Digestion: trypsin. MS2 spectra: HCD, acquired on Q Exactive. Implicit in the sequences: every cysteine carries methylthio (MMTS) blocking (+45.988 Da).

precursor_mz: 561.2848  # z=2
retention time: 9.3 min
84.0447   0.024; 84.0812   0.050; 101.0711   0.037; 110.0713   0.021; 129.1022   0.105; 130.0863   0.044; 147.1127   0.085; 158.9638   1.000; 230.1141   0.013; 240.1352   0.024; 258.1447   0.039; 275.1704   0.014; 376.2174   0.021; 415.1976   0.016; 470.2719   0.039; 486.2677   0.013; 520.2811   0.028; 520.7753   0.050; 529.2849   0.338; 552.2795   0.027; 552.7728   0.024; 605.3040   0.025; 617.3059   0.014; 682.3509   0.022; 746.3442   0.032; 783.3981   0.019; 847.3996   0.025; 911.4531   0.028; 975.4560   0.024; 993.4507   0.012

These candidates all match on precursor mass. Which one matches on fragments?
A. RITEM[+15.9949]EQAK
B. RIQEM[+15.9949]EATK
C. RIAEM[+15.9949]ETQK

RIAEM[+15.9949]ETQK, listed as C.

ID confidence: 99%
Peak assignments: {"529.2849": "precursor-CH4SO 2+", "129.1022": "y1-H2O", "147.1127": "y1", "84.0812": "Imm-K-NH3", "130.0863": "y1-NH3", "470.2719": "b4", "258.1447": "y2-NH3", "101.0711": "Imm-Q", "746.3442": "b6", "911.4531": "b8-CH4SO", "552.2795": "precursor-H2O 2+", "847.3996": "b7", "552.7728": "precursor-NH3 2+", "84.0447": "Imm-E-H2O", "975.4560": "b8", "682.3509": "b6-CH4SO", "376.2174": "y3", "783.3981": "b7-CH4SO", "415.1976": "b7-H2O 2+", "275.1704": "y2", "617.3059": "b5"}